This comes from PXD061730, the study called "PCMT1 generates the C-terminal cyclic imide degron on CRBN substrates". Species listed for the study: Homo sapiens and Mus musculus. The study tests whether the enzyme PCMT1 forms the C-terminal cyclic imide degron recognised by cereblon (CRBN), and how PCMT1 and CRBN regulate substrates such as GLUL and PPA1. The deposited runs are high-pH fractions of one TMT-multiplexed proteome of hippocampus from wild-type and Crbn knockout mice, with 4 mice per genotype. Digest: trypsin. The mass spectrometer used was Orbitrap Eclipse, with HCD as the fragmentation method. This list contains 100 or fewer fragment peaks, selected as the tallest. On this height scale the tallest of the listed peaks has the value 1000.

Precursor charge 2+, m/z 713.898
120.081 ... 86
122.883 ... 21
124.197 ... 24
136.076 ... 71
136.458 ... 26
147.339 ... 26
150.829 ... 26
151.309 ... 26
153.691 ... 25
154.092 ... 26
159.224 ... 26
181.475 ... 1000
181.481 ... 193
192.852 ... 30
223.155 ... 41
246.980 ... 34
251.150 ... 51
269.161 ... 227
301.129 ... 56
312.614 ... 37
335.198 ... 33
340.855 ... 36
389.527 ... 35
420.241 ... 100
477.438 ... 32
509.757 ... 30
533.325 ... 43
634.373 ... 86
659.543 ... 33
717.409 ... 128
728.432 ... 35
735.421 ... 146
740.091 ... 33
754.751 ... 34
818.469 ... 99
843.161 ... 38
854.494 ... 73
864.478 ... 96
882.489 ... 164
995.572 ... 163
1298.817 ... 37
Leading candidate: (+304.21)-DLTTFLYHL [near certain, 99%]
PTMs: a TMTpro tag on the N-terminus | Formula: C62[13C]7H104N12[15N]2O18 | Calculated mass: 1425.7829 Da | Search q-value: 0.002 | Cleavage: one end was not made by the enzyme | Order not fixed by the main ion series: H8-L9
Peak labels:
120.081  imm. F
136.076  imm. Y
251.150  y2-H2O
269.161  y2
420.241  b1
533.325  b2
634.373  b3
717.409  b4-H2O
735.421  b4
854.494  a5
864.478  b5-H2O
882.489  b5
995.572  b6